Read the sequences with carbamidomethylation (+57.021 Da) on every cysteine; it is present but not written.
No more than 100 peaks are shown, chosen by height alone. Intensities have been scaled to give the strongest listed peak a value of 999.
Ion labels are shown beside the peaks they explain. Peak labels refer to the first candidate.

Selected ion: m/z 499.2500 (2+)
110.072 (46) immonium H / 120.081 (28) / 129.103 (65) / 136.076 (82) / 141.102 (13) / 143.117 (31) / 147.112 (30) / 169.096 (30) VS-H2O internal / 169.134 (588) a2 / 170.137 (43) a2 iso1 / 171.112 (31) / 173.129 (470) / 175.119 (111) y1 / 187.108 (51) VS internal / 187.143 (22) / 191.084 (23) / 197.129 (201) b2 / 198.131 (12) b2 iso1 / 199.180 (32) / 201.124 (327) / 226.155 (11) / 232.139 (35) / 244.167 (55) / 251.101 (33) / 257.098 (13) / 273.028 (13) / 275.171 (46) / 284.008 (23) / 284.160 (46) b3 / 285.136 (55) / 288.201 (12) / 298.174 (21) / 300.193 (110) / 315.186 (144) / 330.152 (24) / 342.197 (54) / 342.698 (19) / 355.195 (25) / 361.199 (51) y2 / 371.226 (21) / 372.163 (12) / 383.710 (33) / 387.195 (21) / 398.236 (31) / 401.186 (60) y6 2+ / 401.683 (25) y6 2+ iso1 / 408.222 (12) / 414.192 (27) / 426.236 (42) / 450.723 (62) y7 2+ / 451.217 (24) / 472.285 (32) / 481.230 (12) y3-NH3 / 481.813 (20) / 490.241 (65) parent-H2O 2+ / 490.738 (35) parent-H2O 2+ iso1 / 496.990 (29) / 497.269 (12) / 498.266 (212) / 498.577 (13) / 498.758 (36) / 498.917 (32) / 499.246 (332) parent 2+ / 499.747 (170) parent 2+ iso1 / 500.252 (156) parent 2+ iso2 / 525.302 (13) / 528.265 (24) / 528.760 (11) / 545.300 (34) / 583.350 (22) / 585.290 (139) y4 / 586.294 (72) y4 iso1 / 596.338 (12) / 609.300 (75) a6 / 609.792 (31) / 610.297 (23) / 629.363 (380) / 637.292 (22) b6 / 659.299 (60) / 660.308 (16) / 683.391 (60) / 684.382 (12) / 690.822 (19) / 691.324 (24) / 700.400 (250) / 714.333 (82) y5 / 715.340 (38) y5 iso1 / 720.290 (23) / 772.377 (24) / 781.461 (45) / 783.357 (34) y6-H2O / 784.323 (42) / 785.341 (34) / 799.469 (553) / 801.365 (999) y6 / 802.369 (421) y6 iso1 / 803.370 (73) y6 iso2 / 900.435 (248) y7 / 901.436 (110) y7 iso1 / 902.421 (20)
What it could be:
* PVSESHWR [90%]
Monoisotopic mass: 996.4777 Da
Mass error: +7.7 ppm
Explained intensity: 51%
Species: Homo sapiens
Neutral mass: 996.485 Da
Residues the ladder does not order: S5-H6

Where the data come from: Sample origin: Homo sapiens. The fragments were produced by HCD.